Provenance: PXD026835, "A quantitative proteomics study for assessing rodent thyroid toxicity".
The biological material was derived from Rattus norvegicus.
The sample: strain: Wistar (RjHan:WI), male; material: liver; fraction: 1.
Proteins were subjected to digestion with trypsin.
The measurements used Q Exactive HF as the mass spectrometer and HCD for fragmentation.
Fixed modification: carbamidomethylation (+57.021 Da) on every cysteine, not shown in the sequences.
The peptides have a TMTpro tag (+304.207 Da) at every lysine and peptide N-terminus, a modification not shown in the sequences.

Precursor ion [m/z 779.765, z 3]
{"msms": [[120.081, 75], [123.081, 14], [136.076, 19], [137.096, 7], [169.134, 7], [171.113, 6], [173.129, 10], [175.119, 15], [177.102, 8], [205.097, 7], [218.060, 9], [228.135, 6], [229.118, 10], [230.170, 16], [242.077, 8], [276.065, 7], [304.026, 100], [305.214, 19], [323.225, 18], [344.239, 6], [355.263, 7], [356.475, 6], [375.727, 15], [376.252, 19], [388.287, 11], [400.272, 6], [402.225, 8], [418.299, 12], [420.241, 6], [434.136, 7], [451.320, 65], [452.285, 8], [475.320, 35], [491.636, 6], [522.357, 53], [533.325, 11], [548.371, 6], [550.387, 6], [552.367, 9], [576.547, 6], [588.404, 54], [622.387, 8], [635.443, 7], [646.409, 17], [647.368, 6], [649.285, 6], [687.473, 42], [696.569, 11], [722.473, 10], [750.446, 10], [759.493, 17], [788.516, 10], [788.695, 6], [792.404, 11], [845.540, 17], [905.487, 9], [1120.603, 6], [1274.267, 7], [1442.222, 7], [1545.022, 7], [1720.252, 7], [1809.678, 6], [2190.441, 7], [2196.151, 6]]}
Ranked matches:
#1 AVLVTGCDSGFGFSLAK, secure, 99%
Formula: C93[13C]14H171N21[15N]4O30S; Calculated mass: 2336.2695 Da; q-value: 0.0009; Protein's organism: Rattus norvegicus
Annotation: 451.320 [y1], 522.357 [y2], 635.443 [y3], 722.473 [y4], 376.252 [b1], 475.320 [b2], 588.404 [b3], 687.473 [b4], 788.516 [b5], 845.540 [b6], 1120.603 [b8], 177.102 [GF-CO internal], 205.097 [GF internal], 218.060 [GC internal], 276.065 [CD internal], 434.136 [TGCD internal], 120.081 [F immonium], 305.214 [whole tag]